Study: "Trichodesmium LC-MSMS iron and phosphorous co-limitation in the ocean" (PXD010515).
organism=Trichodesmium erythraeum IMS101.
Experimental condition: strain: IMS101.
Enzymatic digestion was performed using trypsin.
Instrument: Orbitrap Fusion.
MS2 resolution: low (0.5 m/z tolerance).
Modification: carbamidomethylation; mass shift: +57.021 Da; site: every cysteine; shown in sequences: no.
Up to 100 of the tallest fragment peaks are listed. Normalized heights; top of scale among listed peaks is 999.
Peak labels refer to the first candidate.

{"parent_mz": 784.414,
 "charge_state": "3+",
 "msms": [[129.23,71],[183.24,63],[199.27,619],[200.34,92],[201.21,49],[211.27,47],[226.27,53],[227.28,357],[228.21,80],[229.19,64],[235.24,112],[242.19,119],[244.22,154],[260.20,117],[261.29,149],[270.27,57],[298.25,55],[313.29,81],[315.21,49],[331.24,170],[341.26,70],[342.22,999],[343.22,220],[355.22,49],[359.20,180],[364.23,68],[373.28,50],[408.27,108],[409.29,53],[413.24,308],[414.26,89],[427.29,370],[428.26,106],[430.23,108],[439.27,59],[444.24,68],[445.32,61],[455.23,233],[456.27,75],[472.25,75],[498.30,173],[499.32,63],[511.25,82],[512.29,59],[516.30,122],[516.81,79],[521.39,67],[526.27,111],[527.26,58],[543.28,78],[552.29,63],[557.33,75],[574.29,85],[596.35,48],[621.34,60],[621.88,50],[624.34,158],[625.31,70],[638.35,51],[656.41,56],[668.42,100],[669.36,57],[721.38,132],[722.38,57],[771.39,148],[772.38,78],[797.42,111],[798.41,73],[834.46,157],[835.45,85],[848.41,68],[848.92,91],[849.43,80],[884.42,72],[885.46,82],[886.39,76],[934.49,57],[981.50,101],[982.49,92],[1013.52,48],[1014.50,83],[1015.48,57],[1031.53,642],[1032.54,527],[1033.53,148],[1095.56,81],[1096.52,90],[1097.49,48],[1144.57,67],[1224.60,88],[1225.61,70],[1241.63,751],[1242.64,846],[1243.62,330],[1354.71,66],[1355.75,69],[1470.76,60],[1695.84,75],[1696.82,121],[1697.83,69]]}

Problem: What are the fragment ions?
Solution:
mz,ion
408.27,y3
521.39,y4
668.42,y5
797.42,y6
934.49,y7
1031.53,y8
516.30,y8²⁺
1144.57,y9
1241.63,y10
621.34,y10²⁺
1354.71,y11
1695.84,y14
848.92,y14²⁺
227.28,b2
342.22,b3
656.41,b7
1013.52,y8-H2O
1014.50,y8-NH3
1224.60,y10-NH3
638.35,b7-H2O
199.27,a2
557.33,a6
261.29,y2 or y4²⁺
669.36,y5 M+1
798.41,y6 M+1
1015.48,y8-NH3 M+1
1032.54,y8 M+1
1225.61,y10-NH3 M+1
1355.75,y11 M+1

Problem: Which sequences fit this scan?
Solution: LLDSGVAPEDIPLPHEFLFNK [high, 99%]

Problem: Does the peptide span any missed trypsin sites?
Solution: There are none.

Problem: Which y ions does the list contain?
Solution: y3, y4, y5, y6, y7, y8, y9, y10, y11 and y14.

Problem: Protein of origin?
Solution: Photosystem I P700 chlorophyll a apoprotein A1 (psaA, Q10VT7), residues 226 to 246.

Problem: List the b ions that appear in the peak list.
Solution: b2, b3 and b7.